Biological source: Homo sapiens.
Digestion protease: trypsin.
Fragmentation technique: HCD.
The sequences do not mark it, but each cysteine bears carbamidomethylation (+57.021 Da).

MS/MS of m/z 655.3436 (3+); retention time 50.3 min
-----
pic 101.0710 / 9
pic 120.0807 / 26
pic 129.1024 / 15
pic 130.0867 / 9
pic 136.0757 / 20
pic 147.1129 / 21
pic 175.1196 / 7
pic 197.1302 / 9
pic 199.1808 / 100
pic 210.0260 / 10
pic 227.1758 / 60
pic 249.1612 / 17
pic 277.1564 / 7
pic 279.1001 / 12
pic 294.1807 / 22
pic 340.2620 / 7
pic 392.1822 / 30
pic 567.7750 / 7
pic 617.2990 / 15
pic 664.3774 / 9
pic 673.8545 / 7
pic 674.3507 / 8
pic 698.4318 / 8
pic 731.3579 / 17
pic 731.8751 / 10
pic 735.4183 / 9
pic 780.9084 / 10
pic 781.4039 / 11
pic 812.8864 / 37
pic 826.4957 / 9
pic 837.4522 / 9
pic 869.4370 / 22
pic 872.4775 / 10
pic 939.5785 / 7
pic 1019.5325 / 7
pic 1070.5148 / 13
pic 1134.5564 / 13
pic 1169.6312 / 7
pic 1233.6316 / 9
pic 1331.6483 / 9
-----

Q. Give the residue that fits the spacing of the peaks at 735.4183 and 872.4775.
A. Subtraction gives 137.0592, which matches the residue mass of histidine (H) (137.0589).

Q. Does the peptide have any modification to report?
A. Yep: oxidation on M9.

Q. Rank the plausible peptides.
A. LIIYDIVDM[+15.9949]HAAADIFK, probability 0.99

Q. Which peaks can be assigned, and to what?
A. immonium F (120.0807); y1-H2O (129.1024); y1-NH3 (130.0867); immonium Y (136.0757); y1 (147.1129); a2 (199.1808); b2 (227.1758); y2-NH3 (277.1564); int(YD) (279.1001); y2 (294.1807); b3 (340.2620); int(IYD) (392.1822); y10(2+) (567.7750); y11(2+) (617.2990); y6 (664.3774); y12(2+) (673.8545); y12(2+)+i (674.3507); y13(2+) (731.3579); y7 (735.4183); y14(2+) (812.8864); y15(2+) (869.4370); y8 (872.4775)

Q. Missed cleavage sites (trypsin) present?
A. None were missed.

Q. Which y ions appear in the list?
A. y1, y2, y6, y7, y8, y10, y11, y12, y13, y14 and y15.

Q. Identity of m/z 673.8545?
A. m/z 673.8545 is y12(2+): the last 12 residues (IVDMHAAADIFK), charge 2+.

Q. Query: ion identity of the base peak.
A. m/z 199.1808 represents a2, namely the first 2 residues (LI), charge 1+, minus CO.